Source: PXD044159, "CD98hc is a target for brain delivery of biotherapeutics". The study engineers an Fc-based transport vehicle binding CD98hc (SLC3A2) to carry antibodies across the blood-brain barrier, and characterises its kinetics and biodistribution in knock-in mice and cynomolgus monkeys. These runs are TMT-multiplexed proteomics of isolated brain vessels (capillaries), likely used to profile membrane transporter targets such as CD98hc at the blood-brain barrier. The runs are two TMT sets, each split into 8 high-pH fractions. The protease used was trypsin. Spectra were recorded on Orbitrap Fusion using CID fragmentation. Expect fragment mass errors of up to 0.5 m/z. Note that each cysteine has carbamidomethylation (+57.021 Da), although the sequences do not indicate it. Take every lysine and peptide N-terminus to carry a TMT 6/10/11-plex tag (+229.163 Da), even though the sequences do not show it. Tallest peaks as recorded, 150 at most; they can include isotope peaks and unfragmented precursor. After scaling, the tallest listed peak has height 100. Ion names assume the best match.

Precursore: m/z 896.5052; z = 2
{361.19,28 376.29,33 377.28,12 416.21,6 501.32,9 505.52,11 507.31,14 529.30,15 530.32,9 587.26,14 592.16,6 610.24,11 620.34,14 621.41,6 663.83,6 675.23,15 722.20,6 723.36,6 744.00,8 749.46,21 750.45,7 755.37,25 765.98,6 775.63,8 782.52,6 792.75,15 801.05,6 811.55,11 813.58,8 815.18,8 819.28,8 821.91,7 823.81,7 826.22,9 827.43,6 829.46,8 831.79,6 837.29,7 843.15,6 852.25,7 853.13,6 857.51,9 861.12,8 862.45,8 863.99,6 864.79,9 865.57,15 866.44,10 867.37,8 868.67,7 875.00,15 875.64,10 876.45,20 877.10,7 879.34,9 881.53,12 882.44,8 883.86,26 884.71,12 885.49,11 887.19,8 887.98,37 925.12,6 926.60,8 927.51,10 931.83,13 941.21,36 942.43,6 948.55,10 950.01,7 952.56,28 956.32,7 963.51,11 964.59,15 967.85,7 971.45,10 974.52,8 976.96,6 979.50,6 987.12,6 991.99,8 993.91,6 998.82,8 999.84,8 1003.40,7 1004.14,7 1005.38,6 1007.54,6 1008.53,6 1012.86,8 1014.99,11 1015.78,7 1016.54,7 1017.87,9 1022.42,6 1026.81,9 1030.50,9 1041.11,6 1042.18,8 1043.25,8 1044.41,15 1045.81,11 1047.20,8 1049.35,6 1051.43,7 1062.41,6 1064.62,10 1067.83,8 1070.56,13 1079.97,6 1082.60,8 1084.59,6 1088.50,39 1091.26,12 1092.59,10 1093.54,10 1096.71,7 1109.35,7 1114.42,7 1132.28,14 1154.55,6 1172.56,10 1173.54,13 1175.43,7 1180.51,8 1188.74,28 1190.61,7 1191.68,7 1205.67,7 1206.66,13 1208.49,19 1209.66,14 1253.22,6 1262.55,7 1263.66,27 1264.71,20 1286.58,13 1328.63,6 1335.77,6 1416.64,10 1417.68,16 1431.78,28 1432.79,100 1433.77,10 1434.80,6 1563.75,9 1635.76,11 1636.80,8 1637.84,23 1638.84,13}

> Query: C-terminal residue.
K (lysine).

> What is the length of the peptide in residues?
11 residues in total.

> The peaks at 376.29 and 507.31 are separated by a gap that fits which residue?
Here the gap is 131.02, a match for methionine (M) with its residue mass of 131.04.

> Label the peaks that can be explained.
361.19  b1
376.29  y1
377.28  y1 iso1
507.31  y2
587.26  b3
620.34  y3
621.41  y3 iso1
749.46  y4
750.45  y4 iso1
829.46  b5
862.45  y5
887.98  precursor-H2O²⁺
963.51  y6
1092.59  y7
1154.55  b8-H2O
1172.56  b8
1205.67  y8
1416.64  b10
1431.78  y10

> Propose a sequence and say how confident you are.
MPELETLEIMK
ID confidence: 99%

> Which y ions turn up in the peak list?
y1, y2, y3, y4, y5, y6, y7, y8 and y10.